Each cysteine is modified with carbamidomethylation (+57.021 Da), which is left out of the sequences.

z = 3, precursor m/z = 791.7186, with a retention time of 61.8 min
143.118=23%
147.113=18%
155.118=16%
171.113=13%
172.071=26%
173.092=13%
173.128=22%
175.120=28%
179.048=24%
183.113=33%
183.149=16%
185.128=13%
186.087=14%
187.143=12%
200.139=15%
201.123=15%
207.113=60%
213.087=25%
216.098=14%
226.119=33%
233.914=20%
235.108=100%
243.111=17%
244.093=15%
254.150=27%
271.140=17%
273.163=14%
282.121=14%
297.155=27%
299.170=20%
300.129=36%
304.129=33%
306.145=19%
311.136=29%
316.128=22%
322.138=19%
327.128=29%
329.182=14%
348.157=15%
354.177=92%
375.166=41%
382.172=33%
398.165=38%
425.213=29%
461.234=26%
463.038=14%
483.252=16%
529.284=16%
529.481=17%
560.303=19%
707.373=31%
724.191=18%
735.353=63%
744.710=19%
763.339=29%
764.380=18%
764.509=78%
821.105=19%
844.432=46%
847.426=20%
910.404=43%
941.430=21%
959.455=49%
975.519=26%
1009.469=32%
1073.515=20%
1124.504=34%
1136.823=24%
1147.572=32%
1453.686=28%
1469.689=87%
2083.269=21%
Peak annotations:
147.11	y_1
461.23	y_4
560.30	y_5
707.37	y_6
844.43	y_7
959.46	y_8
1469.69	y_13
735.35	y_13^2
243.11	b_3
300.13	b_4
200.14	y_2-H2O
201.12	y_2-NH3
329.18	y_3-NH3
282.12	b_4-H2O
382.17	b_5-NH3
271.14	internal-NGV
299.17	internal-NAI
304.13	internal-YAS-H2O
306.15	internal-AYA
322.14	internal-YAS
327.13	internal-PDN
398.17	internal-PDNA
Top hit: GANGVAYASLPDNAIDHFVDQAK (prob. 0.90)
PTMs: none
Elemental formula: C104H157N29O35
Calculated mass: 2372.1397 Da
Explained intensity: 33%
Source protein: Pyruvate carboxylase (MMYC01_202948, A0A175WCZ7)
Residues: 657-679
Neutral mass: 2372.134 Da
Order taken from the database: G1-N3, V5-L10, P11-I15, D20-A22

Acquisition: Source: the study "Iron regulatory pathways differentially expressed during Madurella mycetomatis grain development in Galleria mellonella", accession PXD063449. Source species: Madurella mycetomatis. Conditions of this sample: strain: MM55; material: mycelia; treatment: iron limitation; time: 7 days; medium: iron-deplete yeast nitrogen base with glucose and glutamine, pH 6.5; extract: SDS lysate, FASP tryptic digest. Digestion enzyme: trypsin. How were the spectra acquired? On Q Exactive, using HCD.